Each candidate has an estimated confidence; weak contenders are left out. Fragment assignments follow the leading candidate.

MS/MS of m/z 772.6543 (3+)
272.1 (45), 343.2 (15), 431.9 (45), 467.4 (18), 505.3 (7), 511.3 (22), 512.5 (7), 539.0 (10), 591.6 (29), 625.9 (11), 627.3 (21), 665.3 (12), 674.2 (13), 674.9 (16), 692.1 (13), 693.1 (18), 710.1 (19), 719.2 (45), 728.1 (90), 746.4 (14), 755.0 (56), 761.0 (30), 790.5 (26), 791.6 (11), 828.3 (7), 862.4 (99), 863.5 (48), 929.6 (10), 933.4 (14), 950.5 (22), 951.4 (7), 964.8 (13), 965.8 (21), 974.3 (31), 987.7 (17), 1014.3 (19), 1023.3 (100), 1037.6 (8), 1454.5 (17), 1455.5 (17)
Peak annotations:
ion	m/z
y2	272.1
y3	343.2
y5	511.3
y8	862.4
y8(2+)	431.9
y9	933.4
y9(2+)	467.4
b3	627.3
b4	790.5
b5	950.5
b10(2+)	692.1
b11	1454.5
b11(2+)	728.1
b16(2+)	987.7
b17(2+)	1023.3
y14-H2O(2+)	674.9
y15-H2O(2+)	755.0
b9-H2O(2+)	625.9
b17-H3PO4(2+)	974.3
y13-H3PO4(2+) or b8(2+)	591.6
y5 13C	512.5
b4 13C	791.6
y8 13C	863.5
b5 13C	951.4
b11 13C	1455.5
Candidate sequences:
1) [TMT6plex]-M[Oxidation]SYYC[Carbamidomethyl]SGSSDAPSS[Phospho]PAAPR (confidence 0.80)
2) [TMT6plex]-M[Oxidation]SYYC[Carbamidomethyl]SGSSDAPS[Phospho]SPAAPR (confidence 0.20)
Organism: Homo sapiens | Neutral mass: 2314.941 Da

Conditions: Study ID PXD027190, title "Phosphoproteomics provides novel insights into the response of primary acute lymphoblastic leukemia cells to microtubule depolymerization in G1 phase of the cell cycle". Organism(s): Homo sapiens. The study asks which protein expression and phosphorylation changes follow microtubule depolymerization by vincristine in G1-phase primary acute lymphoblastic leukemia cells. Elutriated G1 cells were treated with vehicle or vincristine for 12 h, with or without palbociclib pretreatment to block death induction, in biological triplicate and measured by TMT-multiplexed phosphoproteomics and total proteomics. The sample: strain: ALL-5 primary acute lymphoblastic leukemia cells; material: cells (G1 phase, elutriated); health: acute lymphoblastic leukemia; medium: Iscove's Modified Dulbecco's Medium with supplements; extract: phosphopeptide enriched (TiO2 and Fe-NTA). Protein digestion was performed with trypsin. The peptides were measured on Orbitrap Fusion Lumos. Fragment tolerance: 0.5 m/z.